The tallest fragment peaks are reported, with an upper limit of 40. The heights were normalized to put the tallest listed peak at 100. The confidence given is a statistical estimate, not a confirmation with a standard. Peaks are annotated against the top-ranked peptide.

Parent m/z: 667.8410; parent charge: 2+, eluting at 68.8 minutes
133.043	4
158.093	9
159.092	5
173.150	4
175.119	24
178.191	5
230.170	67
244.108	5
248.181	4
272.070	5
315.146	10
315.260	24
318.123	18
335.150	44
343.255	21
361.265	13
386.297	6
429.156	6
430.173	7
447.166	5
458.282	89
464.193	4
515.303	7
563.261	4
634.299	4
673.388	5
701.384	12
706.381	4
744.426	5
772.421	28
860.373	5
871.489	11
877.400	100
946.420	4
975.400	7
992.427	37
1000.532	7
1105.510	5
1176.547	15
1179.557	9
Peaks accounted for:
- 175.119: y1 +R
- 335.150: y2 +C[Carbamidomethyl]
- 464.193: y3 +E
- 563.261: y4 +V
- 634.299: y5 +A
- 877.400: y7 +GW
- 992.427: y8 +N[Deamidated]
- 343.255: b1 +[TMT6plex]-I
- 458.282: b2 +N[Deamidated]
- 515.303: b3 +G
- 701.384: b4 +W
- 772.421: b5 +A
- 871.489: b6 +V
- 1000.532: b7 +E
- 158.093: y1-NH3
- 318.123: y2-NH3
- 447.166: y3-NH3
- 860.373: y7-NH3
- 975.400: y8-NH3
- 315.260: a1
- 673.388: a4
- 744.426: a5
- 244.108: internal-GW
- 315.146: internal-GWA
- 430.173: internal-N[Deamidated]GWA
- 133.043: C(cam) immonium
- 159.092: W immonium
- 230.170: whole tag
Plausible peptides:
#1 [TMT6plex]-IN[Deamidated]GWAVEC[Carbamidomethyl]R, probability 0.99
PTMs: a TMT 6/10/11-plex tag on the N-terminus, deamidation on N2 and carbamidomethylation on C8
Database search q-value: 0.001
Protein: Propionyl-CoA carboxylase alpha chain, mitochondrial (PCCA, P05165)
Observed mass: 1333.667 Da

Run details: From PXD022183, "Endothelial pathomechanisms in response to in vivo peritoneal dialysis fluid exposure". The sample was taken from Homo sapiens. The study examines how exposure to conventional glucose-based peritoneal dialysis fluid changes the proteome of peritoneal vascular endothelium. Omental arterioles were micro-dissected from biopsies of children on peritoneal dialysis and of age-matched controls with normal renal function, then compared by TMT multiplexed proteomics; a parallel in vitro endothelial cell model tested dialysis fluid with and without alanyl-glutamine. Digestion protease: trypsin. The peptide ions were fragmented by HCD; the mass spectrometer was Q Exactive.